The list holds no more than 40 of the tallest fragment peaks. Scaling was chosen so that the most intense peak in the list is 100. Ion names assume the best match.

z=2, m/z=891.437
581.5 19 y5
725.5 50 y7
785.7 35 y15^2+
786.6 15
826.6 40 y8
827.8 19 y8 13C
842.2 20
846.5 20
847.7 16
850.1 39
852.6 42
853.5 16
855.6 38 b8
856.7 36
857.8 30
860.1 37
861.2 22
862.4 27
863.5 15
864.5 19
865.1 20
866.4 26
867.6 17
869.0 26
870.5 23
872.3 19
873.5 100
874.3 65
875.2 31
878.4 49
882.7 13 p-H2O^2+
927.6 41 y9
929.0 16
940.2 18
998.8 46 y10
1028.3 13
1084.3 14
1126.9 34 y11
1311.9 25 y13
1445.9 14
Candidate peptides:
1) LVEEGQQATTGSSGVYR: high, 99%
PTMs: none
Molecular formula: C74H120N22O29
Theoretical neutral mass: 1780.8592 Da
Bond coverage: 8 of 16
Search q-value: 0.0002
Measured neutral mass: 1780.859 Da

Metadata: This one is from Selaginella moellendorffii. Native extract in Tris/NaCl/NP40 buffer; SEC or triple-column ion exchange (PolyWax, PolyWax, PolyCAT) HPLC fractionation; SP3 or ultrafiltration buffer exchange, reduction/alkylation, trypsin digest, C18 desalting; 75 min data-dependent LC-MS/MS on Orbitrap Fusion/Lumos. Sample conditions: run type: fraction series; material: green tissue; extract: native protein extract, size exclusion chromatography; fraction: SEC fraction 12. The enzyme used for digestion was trypsin. Instrument: Orbitrap Fusion Lumos. MS2 resolution: low (0.5 m/z tolerance).